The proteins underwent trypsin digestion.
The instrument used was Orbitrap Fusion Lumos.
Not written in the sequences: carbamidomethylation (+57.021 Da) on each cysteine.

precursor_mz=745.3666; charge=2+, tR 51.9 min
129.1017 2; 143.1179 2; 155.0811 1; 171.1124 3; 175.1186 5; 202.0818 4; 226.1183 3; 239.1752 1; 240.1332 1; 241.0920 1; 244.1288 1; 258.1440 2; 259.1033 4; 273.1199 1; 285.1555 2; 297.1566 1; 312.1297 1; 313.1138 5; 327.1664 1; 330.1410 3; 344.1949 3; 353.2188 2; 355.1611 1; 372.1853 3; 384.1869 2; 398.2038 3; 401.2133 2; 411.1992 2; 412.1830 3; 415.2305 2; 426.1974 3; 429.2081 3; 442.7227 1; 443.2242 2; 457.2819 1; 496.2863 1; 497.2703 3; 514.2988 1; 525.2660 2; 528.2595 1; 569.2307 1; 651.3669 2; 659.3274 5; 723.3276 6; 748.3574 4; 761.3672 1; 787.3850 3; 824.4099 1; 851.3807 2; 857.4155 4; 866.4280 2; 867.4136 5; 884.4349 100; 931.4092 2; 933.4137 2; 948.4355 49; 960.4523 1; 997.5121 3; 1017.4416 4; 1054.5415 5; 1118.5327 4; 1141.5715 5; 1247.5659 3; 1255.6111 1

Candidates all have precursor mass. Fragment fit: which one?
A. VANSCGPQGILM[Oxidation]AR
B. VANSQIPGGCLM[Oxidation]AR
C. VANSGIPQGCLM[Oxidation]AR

C

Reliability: almost certain
Assigned peaks: [(143.1179, "a2"), (171.1124, "b2"), (175.1186, "y1"), (240.1332, "internal-SGI-18"), (241.0920, "internal-NSG-18"), (258.1440, "internal-SGI"), (259.1033, "internal-NSG"), (273.1199, "internal-ANS"), (285.1555, "b3"), (330.1410, "internal-ANSG"), (344.1949, "a4"), (355.1611, "b4-17"), (372.1853, "b4"), (401.2133, "a5"), (411.1992, "b5-18"), (412.1830, "b5-17"), (426.1974, "y7(2+)"), (429.2081, "b5"), (525.2660, "b6-17"), (659.3274, "y6-64"), (723.3276, "y6"), (787.3850, "y7-64"), (851.3807, "y7"), (884.4349, "y8-64"), (931.4092, "y8-17"), (948.4355, "y8"), (1054.5415, "y10-64"), (1118.5327, "y10"), (1141.5715, "y11-64"), (1255.6111, "y12-64")]